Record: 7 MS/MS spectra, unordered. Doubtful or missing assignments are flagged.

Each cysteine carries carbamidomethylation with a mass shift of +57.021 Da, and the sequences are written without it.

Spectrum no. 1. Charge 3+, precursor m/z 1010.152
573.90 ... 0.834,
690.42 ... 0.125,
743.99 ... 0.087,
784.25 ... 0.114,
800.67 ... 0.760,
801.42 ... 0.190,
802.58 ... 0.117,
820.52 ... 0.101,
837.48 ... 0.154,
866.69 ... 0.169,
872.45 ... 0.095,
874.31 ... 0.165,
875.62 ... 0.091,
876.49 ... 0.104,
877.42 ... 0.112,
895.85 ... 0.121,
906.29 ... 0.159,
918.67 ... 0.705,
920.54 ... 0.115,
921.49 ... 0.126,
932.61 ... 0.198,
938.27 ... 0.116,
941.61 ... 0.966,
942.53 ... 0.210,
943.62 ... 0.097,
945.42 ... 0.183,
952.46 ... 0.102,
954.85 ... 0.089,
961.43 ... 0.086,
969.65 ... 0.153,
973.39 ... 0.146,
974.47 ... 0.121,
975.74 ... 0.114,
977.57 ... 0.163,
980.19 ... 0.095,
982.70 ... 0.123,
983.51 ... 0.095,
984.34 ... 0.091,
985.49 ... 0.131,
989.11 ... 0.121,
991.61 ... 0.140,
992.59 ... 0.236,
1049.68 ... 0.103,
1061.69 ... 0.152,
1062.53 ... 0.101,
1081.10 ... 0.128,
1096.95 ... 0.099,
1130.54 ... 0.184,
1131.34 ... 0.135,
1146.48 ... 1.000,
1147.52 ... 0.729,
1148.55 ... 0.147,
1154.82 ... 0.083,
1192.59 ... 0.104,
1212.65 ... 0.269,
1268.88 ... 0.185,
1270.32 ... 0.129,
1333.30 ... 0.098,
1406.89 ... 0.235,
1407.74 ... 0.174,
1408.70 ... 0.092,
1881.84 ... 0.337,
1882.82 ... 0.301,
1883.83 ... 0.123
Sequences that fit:
  SQFELDDATGQPHLVSGVPPDAFSATGQR isolated at M+1 [confident, 99%]
Modified residues: none
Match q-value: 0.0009
Order not fixed by the main ion series: S1-Q2, L5-D6, T9-G10, P12-V18, A22-R29
Peaks accounted for: 1146.48 = y11; 941.61 = b18++; 573.90 = y11++; 1147.52 = y11 isotope; 918.67 = y18++; 1881.84 = b18; 1882.82 = b18 isotope; 1406.89 = y27++; 1268.88 = y25++; 906.29 = b8; 837.48 = y8; 1061.69 = y21++; 982.70 = y19++; 938.27 = y27+++; 1192.59 = b11; 1049.68 = y10; 952.46 = y9; 1096.95 = y22++; 1333.30 = y26++; 1154.82 = y23++

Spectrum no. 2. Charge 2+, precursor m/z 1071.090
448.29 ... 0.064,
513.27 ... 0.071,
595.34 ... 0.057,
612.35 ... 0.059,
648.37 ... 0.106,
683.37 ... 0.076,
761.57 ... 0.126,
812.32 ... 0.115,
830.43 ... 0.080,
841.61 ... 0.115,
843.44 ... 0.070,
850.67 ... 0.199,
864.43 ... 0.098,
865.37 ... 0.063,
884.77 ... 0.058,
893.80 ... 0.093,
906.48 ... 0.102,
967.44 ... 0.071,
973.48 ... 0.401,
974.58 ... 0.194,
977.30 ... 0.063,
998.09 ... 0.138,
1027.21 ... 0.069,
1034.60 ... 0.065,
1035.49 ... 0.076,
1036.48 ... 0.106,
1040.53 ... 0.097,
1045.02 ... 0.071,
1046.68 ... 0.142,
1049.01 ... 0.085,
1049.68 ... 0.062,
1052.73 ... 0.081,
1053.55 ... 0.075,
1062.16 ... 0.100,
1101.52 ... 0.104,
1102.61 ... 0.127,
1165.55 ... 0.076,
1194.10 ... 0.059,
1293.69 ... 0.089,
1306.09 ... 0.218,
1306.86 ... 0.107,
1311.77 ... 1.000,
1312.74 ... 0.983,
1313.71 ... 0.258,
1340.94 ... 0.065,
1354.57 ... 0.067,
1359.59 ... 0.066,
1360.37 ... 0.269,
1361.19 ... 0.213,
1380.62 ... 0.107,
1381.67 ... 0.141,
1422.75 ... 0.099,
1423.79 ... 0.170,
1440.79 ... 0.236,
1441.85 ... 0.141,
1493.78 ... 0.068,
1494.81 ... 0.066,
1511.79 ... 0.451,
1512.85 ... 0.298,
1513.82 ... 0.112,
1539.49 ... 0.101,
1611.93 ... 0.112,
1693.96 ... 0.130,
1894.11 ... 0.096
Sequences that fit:
  STAAEAVAEPIKPDISISLTK [confident, 99%]
Modified residues: none
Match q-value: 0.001
Specificity: one end was not made by the enzyme
Order not fixed by the main ion series: S1-T2, A6-V7, P10-I11, P13-D14, S16-I17, S18-L19
Peaks accounted for: 1311.77 = y12; 1312.74 = y12 isotope; 1511.79 = y14; 973.48 = y9; 1512.85 = y14 isotope; 1440.79 = y13; 974.58 = y9 isotope; 1423.79 = y13-NH3; 1441.85 = y13 isotope; 998.09 = b20++; 1693.96 = b17; 761.57 = y7; 841.61 = y16++; 812.32 = b9-H2O; 1380.62 = b14; 648.37 = y6; 1101.52 = y10; 906.48 = y17++; 1062.16 = precursor-H2O++; 1422.75 = y13-H2O; 1040.53 = b11; 1894.11 = b19; 1293.69 = y12-H2O; 830.43 = b9; 683.37 = b8-H2O; 513.27 = b6-H2O; 1493.78 = b15; 448.29 = y4; 977.30 = y19++; 612.35 = b7-H2O

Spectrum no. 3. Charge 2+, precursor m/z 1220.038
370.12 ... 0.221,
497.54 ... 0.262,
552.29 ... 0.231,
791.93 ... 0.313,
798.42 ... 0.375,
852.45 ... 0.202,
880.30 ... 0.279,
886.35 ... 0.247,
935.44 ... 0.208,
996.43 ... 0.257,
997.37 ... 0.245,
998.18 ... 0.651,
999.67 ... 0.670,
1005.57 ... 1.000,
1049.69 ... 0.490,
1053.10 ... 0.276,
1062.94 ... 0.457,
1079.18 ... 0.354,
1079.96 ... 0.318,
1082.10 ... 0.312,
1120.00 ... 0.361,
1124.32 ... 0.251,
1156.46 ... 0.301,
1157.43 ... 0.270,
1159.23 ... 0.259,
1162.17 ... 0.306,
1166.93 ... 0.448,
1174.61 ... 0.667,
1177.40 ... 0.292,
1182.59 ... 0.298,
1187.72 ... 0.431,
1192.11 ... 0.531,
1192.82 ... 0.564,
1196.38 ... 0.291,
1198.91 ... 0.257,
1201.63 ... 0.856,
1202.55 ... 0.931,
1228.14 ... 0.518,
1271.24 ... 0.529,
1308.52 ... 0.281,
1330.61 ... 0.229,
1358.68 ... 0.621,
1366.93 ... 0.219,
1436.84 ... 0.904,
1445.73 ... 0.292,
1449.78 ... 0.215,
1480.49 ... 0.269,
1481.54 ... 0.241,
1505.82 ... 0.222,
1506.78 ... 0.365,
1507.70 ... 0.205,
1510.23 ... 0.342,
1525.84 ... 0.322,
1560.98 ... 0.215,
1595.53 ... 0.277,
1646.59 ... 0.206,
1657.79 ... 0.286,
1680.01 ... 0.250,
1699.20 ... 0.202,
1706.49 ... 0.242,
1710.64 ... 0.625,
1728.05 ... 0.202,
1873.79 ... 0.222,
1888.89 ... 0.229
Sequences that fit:
  EALDWLDDNQNAEKEDFEEK isolated at M+1 [confident, 99%]
Modified residues: none
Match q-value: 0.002
Order not fixed by the main ion series: E1-L3, W5-L6, N9-N11, A12-E15, F17-E18, E19-K20
Peaks accounted for: 1005.57 = y16++; 1710.64 = y14; 1062.94 = y17++; 798.42 = y13++; 1082.10 = b18++; 1182.59 = b10-H2O; 1595.53 = y13; 1480.49 = y12; 996.43 = y16-H2O++; 1124.32 = y9; 886.35 = b15++; 1481.54 = y12 isotope; 552.29 = y4

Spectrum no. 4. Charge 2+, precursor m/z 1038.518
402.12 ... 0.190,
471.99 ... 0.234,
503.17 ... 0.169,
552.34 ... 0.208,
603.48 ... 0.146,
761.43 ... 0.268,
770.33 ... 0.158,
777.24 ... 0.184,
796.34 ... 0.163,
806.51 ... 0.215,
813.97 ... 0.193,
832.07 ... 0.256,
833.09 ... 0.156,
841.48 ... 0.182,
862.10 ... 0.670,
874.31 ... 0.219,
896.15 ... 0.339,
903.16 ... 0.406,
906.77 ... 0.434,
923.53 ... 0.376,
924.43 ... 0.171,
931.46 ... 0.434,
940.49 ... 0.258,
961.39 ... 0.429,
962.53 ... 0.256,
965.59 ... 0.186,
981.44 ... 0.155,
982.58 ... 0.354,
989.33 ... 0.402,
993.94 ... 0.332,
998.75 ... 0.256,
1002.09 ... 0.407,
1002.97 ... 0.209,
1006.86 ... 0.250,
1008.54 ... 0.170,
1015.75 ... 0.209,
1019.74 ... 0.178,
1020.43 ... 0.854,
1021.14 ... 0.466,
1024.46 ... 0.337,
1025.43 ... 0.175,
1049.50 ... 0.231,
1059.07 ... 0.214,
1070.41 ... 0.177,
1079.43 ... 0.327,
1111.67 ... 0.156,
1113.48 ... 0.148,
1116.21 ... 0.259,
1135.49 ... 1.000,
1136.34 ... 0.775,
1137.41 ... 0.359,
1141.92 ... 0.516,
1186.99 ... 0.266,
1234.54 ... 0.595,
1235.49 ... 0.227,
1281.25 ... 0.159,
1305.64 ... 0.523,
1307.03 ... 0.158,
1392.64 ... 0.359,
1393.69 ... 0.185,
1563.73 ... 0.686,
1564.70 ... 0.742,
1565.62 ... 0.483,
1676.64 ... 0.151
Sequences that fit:
  VNANIGNSAVSSSIEEEVQK isolated at M+1 [confident, 99%]
Modified residues: none
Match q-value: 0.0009
Order not fixed by the main ion series: V1-N2, G6-N7, E17-K20
Peaks accounted for: 1135.49 = y10; 1136.34 = y10 isotope; 1564.70 = y15 isotope; 1563.73 = y15; 1234.54 = y11; 1305.64 = y12; 931.46 = y18++; 961.39 = y8; 1392.64 = y13; 896.15 = y17++; 761.43 = y6; 940.49 = b10; 962.53 = y8 isotope; 1235.49 = y11 isotope; 874.31 = y7; 552.34 = b6-NH3; 1393.69 = y13 isotope; 841.48 = b9; 503.17 = y4; 770.33 = b8; 1676.64 = y16

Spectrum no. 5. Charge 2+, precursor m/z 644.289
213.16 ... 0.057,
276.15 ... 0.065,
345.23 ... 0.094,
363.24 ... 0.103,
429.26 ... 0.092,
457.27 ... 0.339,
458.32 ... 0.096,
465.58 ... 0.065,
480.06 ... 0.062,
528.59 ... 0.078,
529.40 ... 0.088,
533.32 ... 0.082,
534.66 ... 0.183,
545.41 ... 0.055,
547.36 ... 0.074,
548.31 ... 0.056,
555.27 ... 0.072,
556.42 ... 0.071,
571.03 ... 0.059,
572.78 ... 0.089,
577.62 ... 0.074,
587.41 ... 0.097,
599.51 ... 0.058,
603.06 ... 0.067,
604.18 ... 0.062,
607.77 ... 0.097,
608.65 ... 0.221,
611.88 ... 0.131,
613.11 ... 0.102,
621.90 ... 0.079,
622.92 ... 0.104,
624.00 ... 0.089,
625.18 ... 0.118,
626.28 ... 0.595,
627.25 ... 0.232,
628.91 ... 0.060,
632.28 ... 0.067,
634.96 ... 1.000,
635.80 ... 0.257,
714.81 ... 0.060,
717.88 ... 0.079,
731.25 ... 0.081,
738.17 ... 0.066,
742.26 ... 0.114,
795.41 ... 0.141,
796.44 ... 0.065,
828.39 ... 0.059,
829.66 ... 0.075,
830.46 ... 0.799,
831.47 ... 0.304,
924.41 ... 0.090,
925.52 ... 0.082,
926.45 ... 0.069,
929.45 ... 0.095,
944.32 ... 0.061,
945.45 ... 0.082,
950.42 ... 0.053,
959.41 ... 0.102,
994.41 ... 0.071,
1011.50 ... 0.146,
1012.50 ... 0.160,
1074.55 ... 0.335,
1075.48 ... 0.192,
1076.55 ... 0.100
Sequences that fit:
  M[+15.9949]QSEFDGLSTR isolated at M+1 [likely, 80%]
Peaks accounted for: 634.96 = precursor-H2O++; 1011.50 = y9; 795.41 = y7; 363.24 = y3 or b3; 345.23 = y3-H2O or b3-H2O; 924.41 = b8 or y8; 533.32 = y5; 796.44 = y7 isotope

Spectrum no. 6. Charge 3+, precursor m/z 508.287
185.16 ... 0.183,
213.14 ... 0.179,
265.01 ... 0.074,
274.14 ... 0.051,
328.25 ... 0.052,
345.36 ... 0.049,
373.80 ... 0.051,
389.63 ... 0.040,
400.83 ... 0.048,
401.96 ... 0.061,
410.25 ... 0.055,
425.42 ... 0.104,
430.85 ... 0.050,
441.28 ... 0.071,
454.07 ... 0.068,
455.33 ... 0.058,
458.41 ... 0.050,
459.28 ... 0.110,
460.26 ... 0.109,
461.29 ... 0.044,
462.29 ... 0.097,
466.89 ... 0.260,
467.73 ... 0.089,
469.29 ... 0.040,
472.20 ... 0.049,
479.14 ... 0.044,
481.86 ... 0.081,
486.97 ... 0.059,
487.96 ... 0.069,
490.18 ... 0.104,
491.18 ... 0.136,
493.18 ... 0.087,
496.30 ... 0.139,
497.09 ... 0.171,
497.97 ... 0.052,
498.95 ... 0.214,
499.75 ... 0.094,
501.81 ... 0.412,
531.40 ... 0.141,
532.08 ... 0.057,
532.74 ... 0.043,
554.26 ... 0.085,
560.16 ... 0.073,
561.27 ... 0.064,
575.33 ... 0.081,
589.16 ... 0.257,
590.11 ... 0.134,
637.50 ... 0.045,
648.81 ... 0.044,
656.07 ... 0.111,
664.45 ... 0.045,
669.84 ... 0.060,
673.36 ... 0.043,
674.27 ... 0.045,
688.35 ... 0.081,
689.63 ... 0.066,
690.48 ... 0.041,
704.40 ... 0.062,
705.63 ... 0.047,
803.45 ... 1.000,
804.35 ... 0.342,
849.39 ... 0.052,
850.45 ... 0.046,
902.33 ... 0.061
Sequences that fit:
  ALKPYFELTNAVR isolated at M+1 [confident, 99%]
Modified residues: none
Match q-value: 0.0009
Order not fixed by the main ion series: A1-L2, K3-P4, Y5-F6, V12-R13
Peaks accounted for: 501.81 = precursor-H2O+++; 589.16 = b10++; 185.16 = b2; 459.28 = y4; 425.42 = b7++; 481.86 = b8++; 401.96 = y7++; 410.25 = b4; 849.39 = b7; 274.14 = y2; 345.36 = y3; 673.36 = y6

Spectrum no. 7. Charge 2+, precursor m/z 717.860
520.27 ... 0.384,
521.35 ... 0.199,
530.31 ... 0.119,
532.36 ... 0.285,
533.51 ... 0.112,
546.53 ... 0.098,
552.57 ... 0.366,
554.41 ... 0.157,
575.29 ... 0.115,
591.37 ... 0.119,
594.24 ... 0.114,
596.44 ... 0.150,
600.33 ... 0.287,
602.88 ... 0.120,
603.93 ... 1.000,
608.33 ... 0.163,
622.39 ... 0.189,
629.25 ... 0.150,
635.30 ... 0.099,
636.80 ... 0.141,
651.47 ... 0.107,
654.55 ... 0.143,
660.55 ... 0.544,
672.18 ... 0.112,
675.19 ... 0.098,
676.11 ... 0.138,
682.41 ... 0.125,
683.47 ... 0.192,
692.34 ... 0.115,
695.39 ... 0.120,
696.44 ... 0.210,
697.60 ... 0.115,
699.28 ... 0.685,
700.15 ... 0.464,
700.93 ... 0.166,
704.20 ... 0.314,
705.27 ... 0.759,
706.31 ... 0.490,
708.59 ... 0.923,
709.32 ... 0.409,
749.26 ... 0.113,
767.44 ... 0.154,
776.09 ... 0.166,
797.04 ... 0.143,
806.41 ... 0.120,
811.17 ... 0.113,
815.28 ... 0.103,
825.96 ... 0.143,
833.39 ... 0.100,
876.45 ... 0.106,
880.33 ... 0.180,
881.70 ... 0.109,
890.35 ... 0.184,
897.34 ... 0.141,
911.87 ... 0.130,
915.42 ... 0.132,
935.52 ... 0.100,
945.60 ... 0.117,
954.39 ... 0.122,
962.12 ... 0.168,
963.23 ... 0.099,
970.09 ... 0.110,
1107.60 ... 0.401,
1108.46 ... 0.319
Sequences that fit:
  IDVN[+0.9840]GENTAPLYK [confident, 98%]
Modified residues: deamidation on N4
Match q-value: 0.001
Order not fixed by the main ion series: I1-D2, N4-G5, P10-K13
Peaks accounted for: 603.93 = y11++; 708.59 = precursor-H2O++; 1107.60 = y10; 520.27 = y4; 1108.46 = y10 isotope; 629.25 = b6; 897.34 = b9-H2O; 915.42 = b9; 806.41 = y7; 591.37 = y5; 692.34 = y6; 935.52 = y8

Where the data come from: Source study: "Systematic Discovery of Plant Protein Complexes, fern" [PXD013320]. Sample source (organism): Ceratopteris richardii. Digestion enzyme: trypsin. Which instrument? Orbitrap Fusion. Expect fragment mass errors of up to 0.5 m/z.